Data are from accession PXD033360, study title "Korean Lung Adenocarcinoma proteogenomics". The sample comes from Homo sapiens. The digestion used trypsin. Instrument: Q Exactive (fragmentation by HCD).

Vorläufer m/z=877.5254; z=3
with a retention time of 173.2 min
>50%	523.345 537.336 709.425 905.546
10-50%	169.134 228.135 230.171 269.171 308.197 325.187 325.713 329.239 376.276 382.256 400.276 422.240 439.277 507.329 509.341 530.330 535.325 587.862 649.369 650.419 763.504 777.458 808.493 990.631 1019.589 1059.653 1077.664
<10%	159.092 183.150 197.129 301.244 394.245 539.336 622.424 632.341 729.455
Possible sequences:
#1 [+229.1629]-VAHILNISPPLNLNPVWFK[+229.1629] (almost certain)
Modified residues: a TMT 6/10/11-plex tag on the N-terminus and a TMT 6/10/11-plex tag on K19; Calculated monoisotopic mass: 2629.5514 Da; Precursor error: +1.1 ppm; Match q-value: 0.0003; Taxon: Homo sapiens; Measured neutral mass: 2629.554 Da; Order not fixed by the main ion series: P10-L13
Peak assignments:
- 537.336: b3
- 905.546: y5
- 709.425: y3
- 523.345: y2
- 376.276: y1
- 650.419: b4
- 439.277: b6++
- 422.240: PPLN internal
- 400.276: b2
- 230.171: cleaved tag
- 1059.653: b8-H2O
- 763.504: b5
- 1077.664: b8
- 990.631: b7
- 530.330: b8-H2O++
- 325.713: b4++
- 535.325: PPLNL internal
- 269.171: b3++
- 649.369: PPLNLN internal
- 509.341: a3
- 1019.589: y6
- 329.239: b1
- 777.458: y11++
- 308.197: PPL internal
- 325.187: PLN internal
- 169.134: PV-CO internal
- 382.256: b5++
- 808.493: y4
- 587.862: b9++
- 228.135: LN internal
- 622.424: a4
- 197.129: PV internal
- 539.336: b8++
- 159.092: imm. W
- 301.244: a1